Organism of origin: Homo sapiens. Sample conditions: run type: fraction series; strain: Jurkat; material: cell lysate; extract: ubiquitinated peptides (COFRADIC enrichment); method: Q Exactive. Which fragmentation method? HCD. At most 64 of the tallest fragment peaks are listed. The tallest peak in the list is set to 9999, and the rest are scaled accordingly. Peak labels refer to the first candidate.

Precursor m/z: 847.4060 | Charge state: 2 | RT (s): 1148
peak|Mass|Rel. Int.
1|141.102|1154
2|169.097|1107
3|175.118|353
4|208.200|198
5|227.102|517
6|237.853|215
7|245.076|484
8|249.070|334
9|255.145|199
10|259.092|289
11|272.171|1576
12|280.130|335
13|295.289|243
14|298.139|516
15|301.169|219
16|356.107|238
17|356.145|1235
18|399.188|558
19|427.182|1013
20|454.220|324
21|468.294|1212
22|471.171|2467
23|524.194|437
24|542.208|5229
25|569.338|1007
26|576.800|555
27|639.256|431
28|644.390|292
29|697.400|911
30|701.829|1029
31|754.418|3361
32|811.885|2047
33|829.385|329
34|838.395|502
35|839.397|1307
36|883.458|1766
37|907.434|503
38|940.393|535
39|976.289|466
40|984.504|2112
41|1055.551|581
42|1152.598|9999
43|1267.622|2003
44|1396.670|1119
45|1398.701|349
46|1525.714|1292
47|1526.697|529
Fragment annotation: 175.118: y1, 272.171: y2, 468.294: y4, 569.338: y5, 697.400: y7, 754.418: y8, 883.458: y9, 984.504: y10, 1055.551: y11, 1152.598: y12, 576.800: y12++, 1267.622: y13, 1396.670: y14, 1525.714: y15, 811.885: y16++, 169.097: b2, 298.139: b3, 427.182: b4, 542.208: b5, 639.256: b6, 940.393: b9, 255.145: y2-NH3, 280.130: b3-H2O, 524.194: b5-H2O, 141.102: a2, 399.188: a4, 838.395: p-H2O++, 227.102: internal-PE, 245.076: internal-ED, 259.092: internal-EE, 356.145: internal-PEE, 471.171: internal-PEED
Potential peptides:
1. APEEDPATEGGATPVPR | 0.99
PTMs: none | Molecular formula: C71H112N20O28 | Theoretical neutral mass: 1692.7955 Da | Error: +1.2 ppm | Cleavages seen: 14 of 16 | Protein match: Capping protein, Arp2/3 and myosin-I linker protein 2 (CARMIL2, Q6F5E8) | Residues: 1076-1092 | Neutral mass: 1692.797 Da